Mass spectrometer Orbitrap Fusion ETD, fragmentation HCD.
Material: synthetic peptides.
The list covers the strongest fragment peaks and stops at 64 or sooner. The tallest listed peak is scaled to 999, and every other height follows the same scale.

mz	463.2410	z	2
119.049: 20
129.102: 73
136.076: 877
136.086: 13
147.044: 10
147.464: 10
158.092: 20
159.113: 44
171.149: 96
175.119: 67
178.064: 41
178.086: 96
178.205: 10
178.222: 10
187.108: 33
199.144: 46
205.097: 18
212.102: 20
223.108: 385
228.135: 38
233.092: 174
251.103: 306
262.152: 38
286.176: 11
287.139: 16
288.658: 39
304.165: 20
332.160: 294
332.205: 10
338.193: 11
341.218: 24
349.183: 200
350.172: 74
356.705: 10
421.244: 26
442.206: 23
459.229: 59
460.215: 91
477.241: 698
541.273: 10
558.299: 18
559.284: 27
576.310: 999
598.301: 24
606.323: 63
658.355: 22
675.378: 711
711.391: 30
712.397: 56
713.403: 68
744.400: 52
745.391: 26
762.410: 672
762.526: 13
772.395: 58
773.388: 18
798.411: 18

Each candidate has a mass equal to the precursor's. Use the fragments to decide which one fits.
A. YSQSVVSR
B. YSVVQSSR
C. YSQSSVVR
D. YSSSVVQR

B, i.e. YSVVQSSR. The matched b and y ions number 6 for A, 11 for B, 5 for C and 5 for D.

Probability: 99%
Assignments: y5 (576.310) | immonium Y (136.076) | y6 (675.378) | y4 (477.241) | y7 (762.410) | a2 (223.108) | b2 (251.103) | b3-18 (332.160) | y3 (349.183) | b2-18 (233.092) | int VV-28 (171.149) | y4-17 (460.215) | b3 (350.172) | y1 (175.119) | y4-18 (459.229) | y7-18 (744.400) | int VV (199.144) | int SV-28 (159.113) | y5^2+ (288.658) | int VQ (228.135) | y2 (262.152) | int SV (187.108) | b5-18 (559.284) | y6-17 (658.355) | y1-17 (158.092) | y5-18 (558.299) | y6^2+ (338.193) | int SVV (286.176)